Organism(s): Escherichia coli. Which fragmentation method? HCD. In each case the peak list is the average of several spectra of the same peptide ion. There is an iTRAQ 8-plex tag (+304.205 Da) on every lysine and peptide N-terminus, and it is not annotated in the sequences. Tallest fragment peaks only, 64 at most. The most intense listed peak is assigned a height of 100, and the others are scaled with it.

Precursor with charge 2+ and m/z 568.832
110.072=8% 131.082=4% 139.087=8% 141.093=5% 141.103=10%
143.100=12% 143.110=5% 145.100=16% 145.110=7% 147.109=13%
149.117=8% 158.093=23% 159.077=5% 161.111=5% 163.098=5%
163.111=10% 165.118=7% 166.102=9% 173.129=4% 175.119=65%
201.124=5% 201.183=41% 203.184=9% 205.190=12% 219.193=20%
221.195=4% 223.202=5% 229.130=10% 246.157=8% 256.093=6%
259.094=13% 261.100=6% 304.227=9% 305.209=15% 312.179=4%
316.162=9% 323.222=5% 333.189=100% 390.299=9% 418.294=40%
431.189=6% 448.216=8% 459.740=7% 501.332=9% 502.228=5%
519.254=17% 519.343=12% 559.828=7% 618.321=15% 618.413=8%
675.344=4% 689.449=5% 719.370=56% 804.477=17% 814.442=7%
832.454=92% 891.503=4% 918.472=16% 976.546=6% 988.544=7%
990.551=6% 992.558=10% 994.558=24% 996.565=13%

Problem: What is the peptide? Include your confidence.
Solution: LTVADSAR
Certainty: confident

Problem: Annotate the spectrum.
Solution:
131.082 int SA-CO
158.093 y1-NH3
159.077 int SA
173.129 int TV-CO
175.119 y1
201.124 int TV
229.130 y2-NH3
246.157 y2
305.209 tag ion
316.162 y3-NH3
333.189 y3
390.299 a1
418.294 b1
431.189 y4-NH3
448.216 y4
501.332 b2-H2O
502.228 y5-NH3
519.254 y5
519.343 b2
559.828 parent-H2O(2+)
618.321 y6
618.413 b3
689.449 b4
719.370 y7
804.477 b5
891.503 b6

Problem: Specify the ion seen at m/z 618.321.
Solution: For m/z 618.321, the assignment is y6: the last 6 residues (VADSAR), charge 1+.